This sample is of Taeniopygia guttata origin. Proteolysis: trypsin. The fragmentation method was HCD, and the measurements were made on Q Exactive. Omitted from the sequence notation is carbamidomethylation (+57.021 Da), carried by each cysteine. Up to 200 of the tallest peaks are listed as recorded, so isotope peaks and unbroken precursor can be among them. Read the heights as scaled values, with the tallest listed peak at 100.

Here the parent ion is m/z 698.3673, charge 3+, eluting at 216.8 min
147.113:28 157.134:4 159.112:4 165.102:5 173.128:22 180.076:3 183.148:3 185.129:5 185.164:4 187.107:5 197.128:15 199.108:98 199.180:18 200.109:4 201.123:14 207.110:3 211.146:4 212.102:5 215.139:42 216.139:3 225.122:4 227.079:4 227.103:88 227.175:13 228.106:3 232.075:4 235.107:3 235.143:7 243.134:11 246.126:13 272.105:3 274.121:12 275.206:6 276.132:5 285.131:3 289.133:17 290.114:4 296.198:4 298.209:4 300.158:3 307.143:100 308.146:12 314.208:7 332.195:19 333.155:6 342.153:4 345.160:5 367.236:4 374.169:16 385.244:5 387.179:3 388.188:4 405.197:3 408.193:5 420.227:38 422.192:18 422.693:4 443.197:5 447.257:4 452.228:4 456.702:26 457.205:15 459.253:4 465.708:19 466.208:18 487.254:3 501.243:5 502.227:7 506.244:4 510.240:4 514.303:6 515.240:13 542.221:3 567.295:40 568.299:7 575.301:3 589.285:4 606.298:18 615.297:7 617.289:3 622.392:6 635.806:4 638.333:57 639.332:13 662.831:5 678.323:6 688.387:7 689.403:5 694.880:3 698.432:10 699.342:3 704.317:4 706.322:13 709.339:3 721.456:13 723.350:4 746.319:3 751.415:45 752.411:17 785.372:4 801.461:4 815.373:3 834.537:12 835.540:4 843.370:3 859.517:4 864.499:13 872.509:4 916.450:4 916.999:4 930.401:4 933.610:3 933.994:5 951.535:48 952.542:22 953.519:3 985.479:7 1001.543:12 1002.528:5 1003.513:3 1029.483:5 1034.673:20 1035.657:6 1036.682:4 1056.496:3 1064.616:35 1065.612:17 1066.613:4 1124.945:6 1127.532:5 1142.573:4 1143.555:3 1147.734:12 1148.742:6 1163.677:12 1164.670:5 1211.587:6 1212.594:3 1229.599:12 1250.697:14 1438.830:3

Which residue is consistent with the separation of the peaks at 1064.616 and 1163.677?
It works out to 99.061, which fits valine (V) (residue mass 99.068).

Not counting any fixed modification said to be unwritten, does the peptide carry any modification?
No, none.

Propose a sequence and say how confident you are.
PEFQGFHSVLSILAFLCK
Assignment confidence: very strong, 99%
Alternatives: none close

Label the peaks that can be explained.
y1 = 147.113, internal-LA-CO = 157.134, internal-SV-CO = 159.112, internal-LS-CO = 173.128, internal-LA = 185.129, internal-SV = 187.107, a2 = 199.108, internal-IL-CO = 199.180, a2 iso1 = 200.109, internal-LS = 201.123, b2 = 227.103, internal-IL = 227.175, b2 iso1 = 228.106, internal-LC-CO = 246.126, internal-LC = 274.121, internal-FQ = 276.132, y2-H2O = 289.133, y2-NH3 = 290.114, internal-LSI-H2O = 296.198, internal-ILA = 298.209, y2 = 307.143, y2 iso1 = 308.146, internal-LSI = 314.208, internal-LAF = 332.195, internal-FQG = 333.155, internal-GFH = 342.153, b3 = 374.169, internal-SILA = 385.244, y3 = 420.227, b7(2+) = 422.192, b7(2+) iso1 = 422.693, b8-H2O(2+) = 456.702, b8-H2O(2+) iso1 = 457.205, b8(2+) = 465.708, b8(2+) iso1 = 466.208, b4 = 502.227, b9-H2O(2+) = 506.244, b9(2+) = 515.240, b5-NH3 = 542.221, y4 = 567.295, y4 iso1 = 568.299, b11-H2O(2+) = 606.298, b11(2+) = 615.297, y5 = 638.333, y5 iso1 = 639.332, b12-H2O(2+) = 662.831, a6 = 678.323, b6 = 706.322, y6 = 751.415, b7 = 843.370, y7 = 864.499, b8 = 930.401, y16(2+) = 933.994, y8 = 951.535, y8 iso1 = 952.542, b9 = 1029.483, y9 = 1064.616, y9 iso1 = 1065.612, y9 iso2 = 1066.613, b10 = 1142.573, y10 = 1163.677, y10 iso1 = 1164.670, b11-H2O = 1211.587, b11-H2O iso1 = 1212.594, b11 = 1229.599, y11 = 1250.697

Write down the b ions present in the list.
b2, b3, b4, b6, b7, b8, b9, b10 and b11.

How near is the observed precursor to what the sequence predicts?
m/z calculated: 698.3678. Resulting error: -0.7 ppm.

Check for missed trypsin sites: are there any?
There are none.

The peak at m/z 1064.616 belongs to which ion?
m/z 1064.616 corresponds to y9, i.e. the last 9 residues (LSILAFLCK), charge 1+.